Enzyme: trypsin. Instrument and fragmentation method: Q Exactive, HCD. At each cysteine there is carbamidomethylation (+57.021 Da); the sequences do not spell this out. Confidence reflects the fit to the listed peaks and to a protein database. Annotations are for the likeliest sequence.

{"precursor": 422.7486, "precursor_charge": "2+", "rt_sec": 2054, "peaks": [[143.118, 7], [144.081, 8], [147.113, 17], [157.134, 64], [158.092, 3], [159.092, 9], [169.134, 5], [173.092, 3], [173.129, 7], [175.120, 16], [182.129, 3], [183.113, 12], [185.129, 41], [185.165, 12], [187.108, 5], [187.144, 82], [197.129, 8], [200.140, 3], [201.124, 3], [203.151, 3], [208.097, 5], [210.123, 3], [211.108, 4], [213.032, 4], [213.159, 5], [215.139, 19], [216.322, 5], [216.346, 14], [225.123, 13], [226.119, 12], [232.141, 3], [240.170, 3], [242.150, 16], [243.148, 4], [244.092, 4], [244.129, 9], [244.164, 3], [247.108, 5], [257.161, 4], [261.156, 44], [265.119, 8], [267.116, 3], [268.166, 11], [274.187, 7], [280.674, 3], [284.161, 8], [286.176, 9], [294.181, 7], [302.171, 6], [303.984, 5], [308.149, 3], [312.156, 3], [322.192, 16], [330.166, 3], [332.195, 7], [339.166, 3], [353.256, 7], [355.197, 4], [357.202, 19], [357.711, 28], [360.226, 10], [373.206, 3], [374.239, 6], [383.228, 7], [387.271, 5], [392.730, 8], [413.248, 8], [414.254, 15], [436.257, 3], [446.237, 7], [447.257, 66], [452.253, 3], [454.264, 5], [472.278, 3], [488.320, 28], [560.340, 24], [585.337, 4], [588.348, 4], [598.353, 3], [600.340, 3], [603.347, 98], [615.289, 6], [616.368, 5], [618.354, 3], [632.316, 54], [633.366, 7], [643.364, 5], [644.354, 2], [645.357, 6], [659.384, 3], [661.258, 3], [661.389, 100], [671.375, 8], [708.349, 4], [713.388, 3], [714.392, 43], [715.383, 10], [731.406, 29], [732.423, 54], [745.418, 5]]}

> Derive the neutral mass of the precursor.
It is 843.483 Da, since (m/z − 1.00728) × 2 gives that value.

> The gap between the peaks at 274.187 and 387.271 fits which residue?
It works out to 113.084, which fits leucine or isoleucine (L/I) (residue mass 113.084).

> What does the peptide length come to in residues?
7 amino acid residues.

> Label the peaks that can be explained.
158.092 → y1-NH3
175.120 → y1
225.123 → b2-NH3
242.150 → b2
257.161 → y2-NH3
274.187 → y2
312.156 → internal DTL-H2O
330.166 → internal DTL
339.166 → b3-H2O
357.202 → y6-H2O^2+
387.271 → y3
488.320 → y4
585.337 → y5-H2O
603.347 → y5
713.388 → y6-H2O
731.406 → y6

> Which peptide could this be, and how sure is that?
1) LQDTLVR - very high, 99%
Looks chimeric with: LATISVNK (2+), giving y1 147.113, b2 185.129, y2 261.156, b3 286.176, y3 360.226, y4 447.257, y5 560.340, y6 661.389, y7 732.423